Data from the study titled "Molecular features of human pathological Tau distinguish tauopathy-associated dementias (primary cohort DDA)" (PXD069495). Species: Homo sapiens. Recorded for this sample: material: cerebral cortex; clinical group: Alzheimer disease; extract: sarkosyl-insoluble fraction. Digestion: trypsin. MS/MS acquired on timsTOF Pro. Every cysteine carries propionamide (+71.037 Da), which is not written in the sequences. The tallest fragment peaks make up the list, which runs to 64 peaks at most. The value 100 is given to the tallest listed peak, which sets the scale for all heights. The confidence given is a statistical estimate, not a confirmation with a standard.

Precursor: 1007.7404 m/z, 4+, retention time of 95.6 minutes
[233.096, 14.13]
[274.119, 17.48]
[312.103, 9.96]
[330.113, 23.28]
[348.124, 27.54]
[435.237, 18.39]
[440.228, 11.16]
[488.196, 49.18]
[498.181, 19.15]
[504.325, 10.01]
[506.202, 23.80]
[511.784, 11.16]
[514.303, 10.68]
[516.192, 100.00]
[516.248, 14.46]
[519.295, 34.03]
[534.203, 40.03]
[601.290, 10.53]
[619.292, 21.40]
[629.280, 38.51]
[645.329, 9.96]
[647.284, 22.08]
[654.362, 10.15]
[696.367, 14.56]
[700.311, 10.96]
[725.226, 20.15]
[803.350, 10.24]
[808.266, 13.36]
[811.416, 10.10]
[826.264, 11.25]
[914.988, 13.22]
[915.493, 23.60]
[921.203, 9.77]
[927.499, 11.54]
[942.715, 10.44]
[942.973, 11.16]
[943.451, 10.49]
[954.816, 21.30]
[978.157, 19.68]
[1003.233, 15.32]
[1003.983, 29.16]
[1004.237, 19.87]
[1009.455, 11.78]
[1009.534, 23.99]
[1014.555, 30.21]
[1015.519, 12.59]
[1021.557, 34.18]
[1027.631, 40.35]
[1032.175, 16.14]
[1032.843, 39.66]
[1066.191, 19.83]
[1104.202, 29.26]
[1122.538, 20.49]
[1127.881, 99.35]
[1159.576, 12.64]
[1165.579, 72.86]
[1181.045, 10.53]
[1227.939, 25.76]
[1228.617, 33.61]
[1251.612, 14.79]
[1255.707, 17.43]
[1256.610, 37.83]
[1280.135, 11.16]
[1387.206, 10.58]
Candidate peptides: {"EMSWIADTYASTIGHYDINAHACVTGKPISQGGIHGR": 0.90}
Molecular formula: C175H267N51O55S2
Calculated monoisotopic mass: 4026.9105 Da
Mass error: +5.5 ppm
Matched intensity: 49%
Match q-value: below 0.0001
Precursor neutral mass: 4026.932 Da
Annotation: b4-H2O 516.192, y32^3 1127.881, y33^3 1165.579, b4 534.203, b5-H2O 629.280, y35^3 1256.610, y10 1021.557, y31^3 1104.202, b3 348.124, b3-H2O 330.113, b5 647.284, a5 619.292, int. SW 274.119, y29^3 1032.175, precursor-H2O^4 1003.233, y23^2 1251.612, y20^3 696.367, a2 233.096, y35^4 M+1 942.973, y24^2 1280.135, b6-H2O 700.311, y26^2 1387.206, y35^4 942.715, y13^2 654.362, y8 811.416